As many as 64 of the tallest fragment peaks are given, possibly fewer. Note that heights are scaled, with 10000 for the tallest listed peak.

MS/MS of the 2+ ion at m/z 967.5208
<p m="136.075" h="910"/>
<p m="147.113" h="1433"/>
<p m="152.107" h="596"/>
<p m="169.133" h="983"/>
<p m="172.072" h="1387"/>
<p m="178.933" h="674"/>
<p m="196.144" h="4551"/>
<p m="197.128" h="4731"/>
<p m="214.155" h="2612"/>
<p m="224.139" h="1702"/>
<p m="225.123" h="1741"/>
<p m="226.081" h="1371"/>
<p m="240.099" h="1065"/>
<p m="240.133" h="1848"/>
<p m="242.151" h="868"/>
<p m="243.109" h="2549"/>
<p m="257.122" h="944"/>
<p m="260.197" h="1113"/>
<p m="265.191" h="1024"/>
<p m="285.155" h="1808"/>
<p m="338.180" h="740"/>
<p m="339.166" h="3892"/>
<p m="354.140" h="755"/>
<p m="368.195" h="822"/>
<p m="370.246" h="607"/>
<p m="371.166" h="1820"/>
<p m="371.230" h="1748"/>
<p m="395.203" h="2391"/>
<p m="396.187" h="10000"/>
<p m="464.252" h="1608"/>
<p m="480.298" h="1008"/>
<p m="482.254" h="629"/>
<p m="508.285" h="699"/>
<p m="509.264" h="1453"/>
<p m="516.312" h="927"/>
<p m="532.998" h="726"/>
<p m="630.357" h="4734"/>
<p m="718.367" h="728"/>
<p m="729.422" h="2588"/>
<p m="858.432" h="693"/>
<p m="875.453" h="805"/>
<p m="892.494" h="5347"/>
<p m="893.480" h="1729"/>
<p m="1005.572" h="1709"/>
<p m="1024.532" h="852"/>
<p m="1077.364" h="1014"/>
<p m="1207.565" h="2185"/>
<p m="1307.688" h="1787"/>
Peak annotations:
b4-NH3 396.187
y7 892.494
y5 630.357
b3-NH3 339.166
a2 214.155
y6 729.422
internal NQ 243.109
b4-H2O 395.203
internal NQQ 371.166
internal ING 285.155
y11 1307.688
y3-NH3 371.230
b2-NH3 225.123
y8 1005.572
b2-H2O 224.139
b5-NH3 509.264
y1 147.113
internal NG 172.072
y2 260.197
internal QQ 257.122
y4 516.312
Imm-Y 136.075
b2 242.151
b10-H2O 1024.532
y7-NH3 875.453
b3-H2O 338.180
b5-H2O 508.285
y3-H2O 370.246
Proposed peptide: QINGLTSNTIYVNQQLK, 99%
Modifications: none
Chemical formula: C84H140N24O28
Monoisotopic mass: 1933.0269 Da
Share of listed intensity explained: 67%
Bonds covered: 9 of 16
Protein: Putative endopeptidase lytE (BG04_2126, A0A0B6AM27)
Organism: Priestia megaterium
Measured neutral mass: 1933.027 Da
Residues whose order the peaks leave open: Q1-I2, N3-T6, S7-T9

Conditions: The analysed material came from Priestia megaterium NBRC 15308 = ATCC 14581. Experimental condition: strain: NBRC 15308 (ATCC 14581). Digestion was done with trypsin. Spectra from Q Exactive.